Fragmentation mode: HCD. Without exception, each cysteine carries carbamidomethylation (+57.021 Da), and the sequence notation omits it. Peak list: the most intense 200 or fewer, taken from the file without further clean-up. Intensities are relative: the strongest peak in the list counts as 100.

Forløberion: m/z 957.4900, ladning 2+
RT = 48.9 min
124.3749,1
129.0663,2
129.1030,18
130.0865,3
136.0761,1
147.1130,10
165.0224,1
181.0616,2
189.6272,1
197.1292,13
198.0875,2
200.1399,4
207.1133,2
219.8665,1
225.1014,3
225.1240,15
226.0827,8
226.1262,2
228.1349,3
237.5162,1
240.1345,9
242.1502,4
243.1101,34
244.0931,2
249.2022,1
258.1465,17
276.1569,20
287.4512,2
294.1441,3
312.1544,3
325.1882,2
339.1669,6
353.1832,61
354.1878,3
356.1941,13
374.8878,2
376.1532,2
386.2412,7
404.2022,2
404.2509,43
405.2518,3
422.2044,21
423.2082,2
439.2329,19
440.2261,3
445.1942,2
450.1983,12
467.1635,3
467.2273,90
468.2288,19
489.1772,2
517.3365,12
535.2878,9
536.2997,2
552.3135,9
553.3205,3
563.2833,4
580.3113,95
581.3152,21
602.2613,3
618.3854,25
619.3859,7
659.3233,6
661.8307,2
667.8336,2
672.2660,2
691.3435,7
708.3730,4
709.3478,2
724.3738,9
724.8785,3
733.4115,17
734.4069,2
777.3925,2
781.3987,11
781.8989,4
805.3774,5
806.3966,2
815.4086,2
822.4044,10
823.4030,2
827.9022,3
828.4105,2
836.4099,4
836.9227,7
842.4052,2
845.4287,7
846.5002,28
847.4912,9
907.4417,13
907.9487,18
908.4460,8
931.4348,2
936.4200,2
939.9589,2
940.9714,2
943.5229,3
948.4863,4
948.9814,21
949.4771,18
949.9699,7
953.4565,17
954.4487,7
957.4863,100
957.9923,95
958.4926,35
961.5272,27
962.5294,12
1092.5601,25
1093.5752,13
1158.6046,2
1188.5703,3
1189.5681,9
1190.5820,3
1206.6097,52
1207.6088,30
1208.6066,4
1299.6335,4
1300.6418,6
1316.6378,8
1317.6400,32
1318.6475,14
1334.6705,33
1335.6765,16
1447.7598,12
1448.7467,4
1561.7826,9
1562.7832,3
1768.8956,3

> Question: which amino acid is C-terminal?
Residue: lysine (K).

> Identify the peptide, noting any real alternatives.
[Gln->pyro-Glu]-QIQNLQNMDLDTIKEK
Probability correct: 0.99

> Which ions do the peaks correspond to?
- 129.1030: y1-H2O
- 130.0865: y1-NH3
- 147.1130: y1
- 197.1292: a2
- 200.1399: internal-NL-CO
- 207.1133: b2-H2O
- 225.1240: b2
- 226.1262: b2 iso1
- 228.1349: internal-NL
- 242.1502: internal-IQ
- 243.1101: internal-QN
- 258.1465: y2-H2O
- 276.1569: y2
- 325.1882: a3
- 353.1832: b3
- 354.1878: b3 iso1
- 356.1941: internal-IQN
- 386.2412: y3-H2O
- 404.2509: y3
- 405.2518: y3 iso1
- 439.2329: a4
- 445.1942: internal-DLDT
- 450.1983: b4-NH3
- 467.2273: b4
- 468.2288: b4 iso1
- 489.1772: internal-QNMD
- 517.3365: y4
- 552.3135: a5
- 553.3205: a5 iso1
- 563.2833: b5-NH3
- 580.3113: b5
- 581.3152: b5 iso1
- 618.3854: y5
- 619.3859: y5 iso1
- 659.3233: y11-NH3++
- 667.8336: y11++
- 691.3435: b6-NH3
- 708.3730: b6
- 724.3738: y12++
- 724.8785: y12++ iso1
- 733.4115: y6
- 781.3987: y13++
- 781.8989: y13++ iso1
- 805.3774: b7-NH3
- 822.4044: b7
- 823.4030: b7 iso1
- 836.9227: y14-NH3++
- 845.4287: y14++
- 846.5002: y7
- 936.4200: b8-NH3
- 943.5229: y8-H2O
- 948.4863: parent-H2O++
- 948.9814: parent-NH3++
- 949.4771: parent-NH3++ iso1
- 953.4565: b8
- 957.4863: parent++
- 957.9923: parent++ iso1
- 958.4926: parent++ iso2
- 961.5272: y8
- 962.5294: y8 iso1
- 1092.5601: y9
- 1189.5681: y10-NH3
- 1206.6097: y10
- 1207.6088: y10 iso1
- 1208.6066: y10 iso2
- 1316.6378: y11-H2O
- 1317.6400: y11-NH3
- 1318.6475: y11-NH3 iso1
- 1334.6705: y11
- 1335.6765: y11 iso1
- 1447.7598: y12
- 1561.7826: y13
- 1562.7832: y13 iso1

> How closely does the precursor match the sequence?
Expected m/z 957.4855; deviation +4.7 ppm.

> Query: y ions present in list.
y1, y2, y3, y4, y5, y6, y7, y8, y9, y10, y11, y12, y13 and y14.

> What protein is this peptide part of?
Complexin-4 (CPLX4, Q7Z7G2), residues 126 to 141.

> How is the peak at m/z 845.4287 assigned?
The m/z 845.4287 peak is y14++, meaning the last 14 residues (QNLQNMDLDTIKEK), charge 2+.